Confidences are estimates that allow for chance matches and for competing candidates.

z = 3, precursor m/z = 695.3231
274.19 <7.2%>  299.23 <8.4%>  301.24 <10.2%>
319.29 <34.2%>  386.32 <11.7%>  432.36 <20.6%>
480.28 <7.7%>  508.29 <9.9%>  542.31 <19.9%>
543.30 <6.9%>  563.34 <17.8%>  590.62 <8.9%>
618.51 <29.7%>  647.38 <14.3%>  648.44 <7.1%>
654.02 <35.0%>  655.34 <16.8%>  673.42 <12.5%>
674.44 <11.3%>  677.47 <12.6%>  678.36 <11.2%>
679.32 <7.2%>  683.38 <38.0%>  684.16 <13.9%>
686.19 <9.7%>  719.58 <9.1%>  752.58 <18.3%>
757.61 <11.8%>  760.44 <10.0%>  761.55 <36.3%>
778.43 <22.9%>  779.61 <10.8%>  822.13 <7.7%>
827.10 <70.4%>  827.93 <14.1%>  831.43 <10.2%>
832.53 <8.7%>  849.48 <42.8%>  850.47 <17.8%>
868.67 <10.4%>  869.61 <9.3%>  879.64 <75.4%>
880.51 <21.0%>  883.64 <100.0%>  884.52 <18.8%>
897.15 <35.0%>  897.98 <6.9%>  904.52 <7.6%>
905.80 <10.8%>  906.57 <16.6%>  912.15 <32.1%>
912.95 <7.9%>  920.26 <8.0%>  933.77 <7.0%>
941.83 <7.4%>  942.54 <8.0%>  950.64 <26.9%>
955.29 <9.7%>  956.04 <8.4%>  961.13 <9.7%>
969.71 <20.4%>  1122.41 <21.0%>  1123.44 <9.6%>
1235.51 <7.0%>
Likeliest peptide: IC[+57.0215]FSPDEASDIASQMIGSR, 0.90
Chemical formula: C86H138N24O32S2; Theoretical neutral mass: 2082.9350 Da; Bond coverage: 10 of 18; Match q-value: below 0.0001; Observed mass: 2082.947 Da; Residues the ladder does not order: I1-C2, F3-S4, P5-A8, S9-D10, S13-Q14, S18-R19
Peak annotations: 274.19 is b2+, 301.24 is y3-H2O+, 319.29 is y3+, 432.36 is y4+, 480.28 is a4+, 508.29 is b4+, 563.34 is y5+, 618.51 is y12++ or b11++, 654.02 is b12++, 673.42 is y6-H2O+, 752.58 is b14-H2O++, 760.44 is y7-H2O+, 761.55 is b14++, 778.43 is y7+, 779.61 is y7+ isotope, 827.10 is b15++, 831.43 is b7-H2O+ or y8-H2O+, 849.48 is y8+, 850.47 is y8+ isotope, 883.64 is b16++, 897.15 is y17-H2O++, 912.15 is b17++, 920.26 is b8+, 1122.41 is b10+, 1123.44 is b10+ isotope

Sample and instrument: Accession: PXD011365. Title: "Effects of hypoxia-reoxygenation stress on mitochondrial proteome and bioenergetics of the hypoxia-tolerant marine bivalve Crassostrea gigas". Organism: Magallana gigas. Recorded for this sample: material: gill mitochondria; extract: phosphoprotein-enriched mitochondrial proteins. Proteins were proteolysed with trypsin. The fragment scans are low resolution (about ±0.5 m/z).